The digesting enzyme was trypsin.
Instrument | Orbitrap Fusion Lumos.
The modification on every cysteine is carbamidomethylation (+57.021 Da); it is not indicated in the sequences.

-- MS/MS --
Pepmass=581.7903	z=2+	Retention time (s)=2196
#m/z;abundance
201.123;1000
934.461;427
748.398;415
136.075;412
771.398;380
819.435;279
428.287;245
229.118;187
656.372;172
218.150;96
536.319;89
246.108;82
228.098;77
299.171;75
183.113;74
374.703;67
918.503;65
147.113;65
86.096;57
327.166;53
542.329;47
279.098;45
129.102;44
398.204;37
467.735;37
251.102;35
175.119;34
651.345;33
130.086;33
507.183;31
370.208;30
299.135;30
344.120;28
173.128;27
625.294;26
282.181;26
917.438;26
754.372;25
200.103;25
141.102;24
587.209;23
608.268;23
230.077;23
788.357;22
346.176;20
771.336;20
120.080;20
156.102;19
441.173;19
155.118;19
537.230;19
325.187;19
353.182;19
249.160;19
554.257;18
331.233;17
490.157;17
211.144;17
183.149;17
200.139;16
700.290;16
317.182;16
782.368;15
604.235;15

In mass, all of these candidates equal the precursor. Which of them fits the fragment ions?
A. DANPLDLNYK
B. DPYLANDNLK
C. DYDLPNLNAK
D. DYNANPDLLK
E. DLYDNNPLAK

Pick E, DLYDNNPLAK.

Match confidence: firm, 99%
Fragment assignments: 86.096: Imm-L/I, 129.102: y1-H2O+, 130.086: y1-NH3+, 136.075: Imm-Y, 147.113: y1+, 183.149: internal-PL-CO, 200.139: y2-H2O+, 201.123: a2+, 211.144: internal-PL, 218.150: y2+, 229.118: b2+, 230.077: internal-DN, 251.102: internal-YD-CO, 279.098: internal-YD, 282.181: internal-PLA, 325.187: internal-NPL, 331.233: y3+, 344.120: internal-DNN, 428.287: y4+, 441.173: internal-DNNP, 467.735: y8++, 507.183: internal-YDNN, 542.329: y5+, 656.372: y6+, 754.372: y7-NH3+, 771.398: y7+, 917.438: y8-NH3+, 934.461: y8+
Apparently also in the isolation window: SGTVAPDFTLR, 2+, precursor 582.31. Ions: 175.119: y1+, 246.108: b3+, 536.319: y4+, 651.345: y5+, 748.398: y6+, 819.435: y7+, 918.503: y8+